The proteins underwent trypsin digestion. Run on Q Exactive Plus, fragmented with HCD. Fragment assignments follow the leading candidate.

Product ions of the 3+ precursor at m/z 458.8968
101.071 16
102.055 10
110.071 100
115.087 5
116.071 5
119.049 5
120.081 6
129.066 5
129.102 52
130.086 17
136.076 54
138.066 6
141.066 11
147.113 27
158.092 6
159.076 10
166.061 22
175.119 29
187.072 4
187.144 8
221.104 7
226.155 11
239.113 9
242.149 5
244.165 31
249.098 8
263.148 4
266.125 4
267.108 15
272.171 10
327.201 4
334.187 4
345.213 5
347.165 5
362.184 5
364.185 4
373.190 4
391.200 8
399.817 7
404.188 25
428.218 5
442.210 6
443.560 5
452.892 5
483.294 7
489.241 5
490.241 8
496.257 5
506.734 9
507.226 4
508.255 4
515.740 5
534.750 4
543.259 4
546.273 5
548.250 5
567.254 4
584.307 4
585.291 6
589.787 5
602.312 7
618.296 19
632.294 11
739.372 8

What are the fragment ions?
147.113	y1
244.165	y2
345.213	y3
602.312	y5
739.372	y6
166.061	b1
267.108	b2
508.255	b4
515.740	b8++
129.102	y1-H2O
130.086	y1-NH3
226.155	y2-H2O
327.201	y3-H2O
584.307	y5-H2O
585.291	y5-NH3
489.241	y8-H2O++
546.273	y9-NH3++
249.098	b2-H2O
362.184	b3-H2O
490.241	b4-H2O
618.296	b5-H2O
442.210	b7-H2O++
506.734	b8-H2O++
507.226	b8-NH3++
138.066	a1
239.113	a2
452.892	precursor-H2O+++
242.149	internal LQ
266.125	internal QH
101.071	imm(Q)
102.055	imm(E)
110.071	imm(H)

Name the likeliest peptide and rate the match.
[+27.9949]-HTLQQHQETPK (confidence 0.85)

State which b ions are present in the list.
b1, b2, b4 and b8.

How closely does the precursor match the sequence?
Theory gives m/z 458.8969; the error is then -0.1 ppm.

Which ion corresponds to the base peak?
The ion observed at m/z 110.071 is imm(H). It represents the immonium ion of histidine.